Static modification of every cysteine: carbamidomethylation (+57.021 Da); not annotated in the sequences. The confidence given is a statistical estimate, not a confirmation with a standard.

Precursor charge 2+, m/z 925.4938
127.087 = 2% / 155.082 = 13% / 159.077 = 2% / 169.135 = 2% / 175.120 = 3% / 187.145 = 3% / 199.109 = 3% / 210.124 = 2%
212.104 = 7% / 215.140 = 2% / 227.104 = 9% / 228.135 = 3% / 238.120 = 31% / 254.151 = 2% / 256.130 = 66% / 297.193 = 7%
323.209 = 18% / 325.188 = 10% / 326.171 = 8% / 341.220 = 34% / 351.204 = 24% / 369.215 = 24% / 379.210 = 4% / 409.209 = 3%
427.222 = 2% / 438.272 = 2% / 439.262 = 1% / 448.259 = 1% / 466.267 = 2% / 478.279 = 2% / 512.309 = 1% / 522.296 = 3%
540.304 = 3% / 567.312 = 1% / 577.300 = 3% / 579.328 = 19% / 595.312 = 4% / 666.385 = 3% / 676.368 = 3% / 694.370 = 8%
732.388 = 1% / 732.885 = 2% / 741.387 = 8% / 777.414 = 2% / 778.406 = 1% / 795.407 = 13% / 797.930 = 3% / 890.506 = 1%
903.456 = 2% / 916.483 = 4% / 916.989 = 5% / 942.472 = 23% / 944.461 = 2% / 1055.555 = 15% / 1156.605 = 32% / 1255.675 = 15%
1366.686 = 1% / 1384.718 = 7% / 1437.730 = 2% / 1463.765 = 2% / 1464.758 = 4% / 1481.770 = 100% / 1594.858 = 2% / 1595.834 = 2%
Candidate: PGTLPEVTLFTDTVGFR 99%
Elemental formula: C85H132N20O26
Precursor error: +5.9 ppm
Explained intensity: 81%
Bonds covered: 12 of 16
From protein: Protein-arginine deiminase type-1 (PADI1, Q9ULC6)
Precursor neutral mass: 1848.973 Da
Residues whose order the peaks leave open: P1-G2, V7-T8, T11-D12, G15-F16
Peak identities: a2 127.09, b2 155.08, internal GT 159.08, y1 175.12, internal TL-CO 187.15, internal PE-CO 199.11, internal TL 215.14, internal PE 227.10, a3 228.14, b3-H2O 238.12, b3 256.13, internal PEV 326.17, a4 341.22, b4-H2O 351.20, b4 369.22, y3 379.21, internal PEVT 427.22, a5 438.27, b5-H2O 448.26, b5 466.27, y4 478.28, internal PEVTL 540.30, b6-H2O 577.30, y5 579.33, b6 595.31, b7-H2O 676.37, y13-H2O++ 732.39, y13-H2O++ 13C 732.89, y13++ 741.39, b8-H2O 777.41, y7 795.41, y14++ 797.93, b9-H2O 890.51, p-H2O++ 916.48, p-H2O++ 13C 916.99, y8 942.47, y9 1055.56, y11 1255.68, y12 1384.72, y13-H2O 1463.77, y13-H2O 13C 1464.76, y13 1481.77, y14 1594.86

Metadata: The sample is from Homo sapiens. Which fragmentation method? HCD.